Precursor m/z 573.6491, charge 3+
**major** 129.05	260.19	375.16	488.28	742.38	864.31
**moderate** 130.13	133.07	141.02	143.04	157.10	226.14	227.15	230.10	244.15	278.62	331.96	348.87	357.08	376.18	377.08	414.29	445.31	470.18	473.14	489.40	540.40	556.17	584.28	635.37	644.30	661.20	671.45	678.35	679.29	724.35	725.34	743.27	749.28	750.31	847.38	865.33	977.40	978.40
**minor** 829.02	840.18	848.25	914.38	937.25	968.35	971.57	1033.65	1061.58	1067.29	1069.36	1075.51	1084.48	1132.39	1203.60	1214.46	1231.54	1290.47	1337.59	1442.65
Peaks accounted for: y2+ +KL = 260.19, y3+ +D = 375.16, y4+ +L = 488.28, y5+ +F = 635.37, y6+ +N = 749.28, y7+ +D = 864.31, y8+ +L = 977.40, b6+ = 584.28, b7+ +S = 671.45, b8+ +A = 742.38, b11+ +LDN = 1084.48, b12+ +F = 1231.54, y4-H2O+ = 470.18, y7-NH3+ = 847.38, b8-H2O+ = 724.35, b14-NH3+ = 1442.65, a2+ = 143.04, a12+ = 1203.60, b8-H2O+ isotope = 725.34, b8+ isotope = 743.27, y6+ isotope = 750.31, y7-NH3+ isotope = 848.25, y7+ isotope = 865.33
Assignment: GLKEGVSALDNFLDKL - 0.99
Chemical formula: C77H127N19O25 | Mass error: +0.2 ppm | Share of listed intensity explained: 46% | Observed mass: 1717.925 Da

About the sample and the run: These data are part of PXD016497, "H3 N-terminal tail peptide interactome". Organism of origin: Xenopus laevis. Recorded for this sample: material: egg extract; extract: biotinylated H3.3 N-terminal tail peptide pull-down, streptavidin beads. The sample was digested using trypsin. How were the spectra acquired? On Orbitrap Fusion, using HCD. Fragment tolerance: 0.5 m/z.